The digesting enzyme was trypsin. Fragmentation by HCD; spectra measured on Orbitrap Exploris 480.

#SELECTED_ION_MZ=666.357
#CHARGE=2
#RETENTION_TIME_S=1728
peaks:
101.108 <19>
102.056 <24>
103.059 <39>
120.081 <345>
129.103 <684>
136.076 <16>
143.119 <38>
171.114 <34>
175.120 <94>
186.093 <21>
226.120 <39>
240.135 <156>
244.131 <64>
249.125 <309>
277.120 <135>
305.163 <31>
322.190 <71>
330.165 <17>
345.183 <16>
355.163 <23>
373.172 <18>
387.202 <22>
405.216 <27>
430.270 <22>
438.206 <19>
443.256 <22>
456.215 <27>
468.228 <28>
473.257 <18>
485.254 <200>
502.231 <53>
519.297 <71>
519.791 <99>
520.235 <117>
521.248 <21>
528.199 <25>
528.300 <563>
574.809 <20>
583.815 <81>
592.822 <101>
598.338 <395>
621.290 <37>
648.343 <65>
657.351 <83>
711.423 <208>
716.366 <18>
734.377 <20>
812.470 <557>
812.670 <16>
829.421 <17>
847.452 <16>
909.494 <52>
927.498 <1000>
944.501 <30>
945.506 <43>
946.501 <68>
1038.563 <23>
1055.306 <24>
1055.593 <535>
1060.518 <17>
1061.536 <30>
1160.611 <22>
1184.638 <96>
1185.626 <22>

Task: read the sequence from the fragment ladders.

The precursor is at m/z 666.357, its charge is 2+, and its neutral mass is 1330.699 Da.

y series, read from the C-terminus, beginning at water plus a proton (19.018):
y1 175.120: +156.102 = R
y2 322.190: +147.070 = F
y3 485.254: +163.064 = Y
y4 598.338: +113.084 = L/I
y5 711.423: +113.085 = L/I
y6 812.470: +101.047 = T
y7 927.498: +115.028 = D
y8 1055.593: +128.095 = K
y9 1184.638: +129.045 = E
Beyond the last y ion, up to the whole peptide (MH+): 147.07 = F

b ladder (N-terminus first), start = proton (1.007):
b2 277.120: +276.113 = a gap that could be E + F
b3 405.216: +128.096 = K
b5 621.290: +216.074 = a gap that could be C + L/I, or D + T, or E + S
b6 734.377: +113.087 = L/I

FEKDTILYFR is the matched peptide, and its calculated mass is 1330.692 Da. The masses do not tell L from I, so that choice is not read from the ladders.

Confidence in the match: confident
Ions assigned: 101.108 imm K, 102.056 imm E, 120.081 imm F, 136.076 imm Y, 175.120 y1, 244.131 internal KD, 249.125 a2, 277.120 b2, 305.163 y2-NH3, 322.190 y2, 330.165 internal DTI, 355.163 internal EKD-H2O, 373.172 internal EKD, 387.202 b3-H2O, 405.216 b3, 443.256 internal DTIL, 468.228 y3-NH3, 485.254 y3, 502.231 b4-H2O, 519.297 y8-H2O 2+, 519.791 y8-NH3 2+, 528.300 y8 2+, 583.815 y9-H2O 2+, 592.822 y9 2+, 598.338 y4, 621.290 b5, 657.351 precursor-H2O 2+, 711.423 y5, 716.366 b6-H2O, 734.377 b6, 812.470 y6, 909.494 y7-H2O, 927.498 y7, 1038.563 y8-NH3, 1055.593 y8, 1184.638 y9